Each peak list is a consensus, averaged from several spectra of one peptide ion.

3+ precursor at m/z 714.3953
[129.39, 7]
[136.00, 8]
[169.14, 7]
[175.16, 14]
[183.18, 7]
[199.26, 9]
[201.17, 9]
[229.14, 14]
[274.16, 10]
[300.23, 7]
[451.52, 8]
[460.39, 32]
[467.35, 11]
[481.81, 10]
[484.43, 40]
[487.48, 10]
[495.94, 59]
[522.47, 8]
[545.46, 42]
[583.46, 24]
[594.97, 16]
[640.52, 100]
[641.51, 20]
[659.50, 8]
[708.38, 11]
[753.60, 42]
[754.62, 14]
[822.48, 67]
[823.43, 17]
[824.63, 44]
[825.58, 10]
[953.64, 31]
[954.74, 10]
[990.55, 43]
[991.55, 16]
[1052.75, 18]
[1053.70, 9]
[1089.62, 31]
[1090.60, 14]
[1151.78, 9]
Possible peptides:
1. AIEHAADNPAVVEAIGVPIVR	99%
Elemental formula: C95H157N27O29 | Theoretical neutral mass: 2140.1641 Da | Share of listed intensity explained: 89%
Peak assignments: 175.16 is y1 | 274.16 is y2 | 484.43 is y4 | 583.46 is y5 | 640.52 is y6 | 753.60 is y7 | 824.63 is y8 | 953.64 is y9 | 1052.75 is y10 | 1151.78 is y11 | 522.47 is b5 | 708.38 is b7 | 822.48 is b8 | 460.39 is b9²⁺ | 990.55 is b10 | 495.94 is b10²⁺ | 1089.62 is b11 | 545.46 is b11²⁺ | 594.97 is b12²⁺ | 659.50 is b13²⁺ | 467.35 is y4-NH3 | 641.51 is y6+i | 754.62 is y7+i | 823.43 is b8+i | 825.58 is y8+i | 954.74 is y9+i | 991.55 is b10+i | 1053.70 is y10+i | 1090.60 is b11+i

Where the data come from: Sampled organism(s): Zea mays. Tandem mass spectra were obtained by HCD. The fragment scans are low resolution (about ±0.5 m/z).